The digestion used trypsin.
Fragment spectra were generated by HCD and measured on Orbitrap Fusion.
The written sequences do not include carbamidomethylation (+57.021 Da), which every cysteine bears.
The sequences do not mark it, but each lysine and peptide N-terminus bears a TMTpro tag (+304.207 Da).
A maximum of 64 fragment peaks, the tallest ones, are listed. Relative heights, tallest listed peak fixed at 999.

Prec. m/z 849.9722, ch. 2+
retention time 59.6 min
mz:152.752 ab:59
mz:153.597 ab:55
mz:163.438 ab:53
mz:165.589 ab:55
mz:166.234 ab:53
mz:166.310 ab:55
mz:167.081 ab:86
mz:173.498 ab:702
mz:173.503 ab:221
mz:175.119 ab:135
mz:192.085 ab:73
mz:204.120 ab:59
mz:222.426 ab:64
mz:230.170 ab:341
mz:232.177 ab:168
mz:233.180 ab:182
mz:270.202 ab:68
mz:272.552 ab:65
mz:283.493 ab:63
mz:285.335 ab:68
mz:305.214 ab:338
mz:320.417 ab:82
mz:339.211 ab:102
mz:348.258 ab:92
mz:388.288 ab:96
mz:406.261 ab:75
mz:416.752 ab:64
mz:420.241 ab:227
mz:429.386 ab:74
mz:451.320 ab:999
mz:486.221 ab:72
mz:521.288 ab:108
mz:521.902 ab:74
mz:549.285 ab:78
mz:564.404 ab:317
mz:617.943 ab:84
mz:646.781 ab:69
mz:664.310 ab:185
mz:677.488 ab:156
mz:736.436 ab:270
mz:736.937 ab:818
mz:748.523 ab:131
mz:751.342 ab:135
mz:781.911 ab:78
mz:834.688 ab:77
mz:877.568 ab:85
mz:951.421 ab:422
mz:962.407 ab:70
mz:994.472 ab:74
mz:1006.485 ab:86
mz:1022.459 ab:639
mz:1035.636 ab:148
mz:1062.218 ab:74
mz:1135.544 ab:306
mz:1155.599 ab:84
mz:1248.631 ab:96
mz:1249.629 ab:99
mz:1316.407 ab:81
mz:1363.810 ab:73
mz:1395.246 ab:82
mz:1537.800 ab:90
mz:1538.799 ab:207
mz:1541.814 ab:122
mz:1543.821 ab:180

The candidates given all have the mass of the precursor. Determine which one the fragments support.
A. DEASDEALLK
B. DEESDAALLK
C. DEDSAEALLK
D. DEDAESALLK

Candidate C, DEDSAEALLK.

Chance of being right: 99%
Peak labels: whole tag at 305.21 | b1 at 420.24 | y1 at 451.32 | a2 at 521.29 | b2 at 549.29 | y2 at 564.40 | b3 at 664.31 | y3 at 677.49 | y4 at 748.52 | b4 at 751.34 | y5 at 877.57 | b6 at 951.42 | b7 at 1022.46 | y7 at 1035.64 | b8 at 1135.54 | b9 at 1248.63 | b9 M+1 at 1249.63